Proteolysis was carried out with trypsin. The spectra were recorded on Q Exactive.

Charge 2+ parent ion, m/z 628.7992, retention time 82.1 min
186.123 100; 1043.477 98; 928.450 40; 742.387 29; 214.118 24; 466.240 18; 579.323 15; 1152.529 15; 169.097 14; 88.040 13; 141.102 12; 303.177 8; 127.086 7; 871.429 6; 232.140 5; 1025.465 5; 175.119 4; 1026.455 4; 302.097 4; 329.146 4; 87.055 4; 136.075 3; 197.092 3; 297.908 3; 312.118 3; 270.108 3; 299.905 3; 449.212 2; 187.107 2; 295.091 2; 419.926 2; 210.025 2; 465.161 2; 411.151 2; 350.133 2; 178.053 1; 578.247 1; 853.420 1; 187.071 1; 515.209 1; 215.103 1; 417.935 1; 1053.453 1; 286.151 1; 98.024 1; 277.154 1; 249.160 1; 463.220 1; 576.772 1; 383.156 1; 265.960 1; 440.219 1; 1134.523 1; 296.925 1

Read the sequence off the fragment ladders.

The precursor, m/z 628.7992 with charge state 2+, has neutral mass 1255.584 Da.

y ladder, starting at 19.018 for water plus a proton, read from the C-terminus:
y1 175.119: +156.101 = R
y2 232.140: +57.021 = G
y3 303.177: +71.037 = A
y4 466.240: +163.063 = Y
y5 579.323: +113.083 = L/I
y6 742.387: +163.064 = Y
y7 871.429: +129.042 = E
y8 928.450: +57.021 = G
y9 1043.477: +115.027 = D
Delta (MH+ - last y): 213.11 = a mass that would fit G + R, or N + V

b series, reading in from the N-terminus, initial value a proton (1.007):
b2 214.118: +213.111 = a mass that would fit G + R, or N + V
b3 329.146: +115.028 = D
b? 515.209: +186.063 = a mass that would fit W, or A + D, or E + G
b? 1025.465: +510.256 = a gap, left open
Step from the final b ion to the whole peptide (MH+ - H2O): 213.12 = a mass that would fit G + R, or N + V

That gives [213.111]DGEYLYAGR; these steps do not settle the rest. Each L may be isoleucine.

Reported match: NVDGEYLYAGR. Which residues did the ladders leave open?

NV weighs 213.111, for the gap of 213.111.
The whole peptide comes to 1255.583 Da, against 1255.584 measured.

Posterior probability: 0.99
Annotated peaks:
m/z 87.06: a1+
m/z 88.04: D immonium
m/z 136.08: Y immonium
m/z 175.12: y1+
m/z 186.12: a2+
m/z 187.07: internal-GE
m/z 187.11: internal-VD-CO
m/z 197.09: b2-NH3+
m/z 214.12: b2+
m/z 215.10: internal-VD
m/z 232.14: y2+
m/z 249.16: internal-YL-CO
m/z 277.15: internal-YL
m/z 286.15: y3-NH3+
m/z 302.10: internal-DGE
m/z 303.18: y3+
m/z 312.12: b3-NH3+
m/z 329.15: b3+
m/z 350.13: internal-GEY
m/z 440.22: internal-YLY
m/z 449.21: y4-NH3+
m/z 463.22: internal-GEYL
m/z 465.16: internal-DGEY
m/z 466.24: y4+
m/z 515.21: b5+
m/z 579.32: y5+
m/z 742.39: y6+
m/z 853.42: y7-H2O+
m/z 871.43: y7+
m/z 928.45: y8+
m/z 1025.47: b9+
m/z 1026.46: y9-NH3+
m/z 1043.48: y9+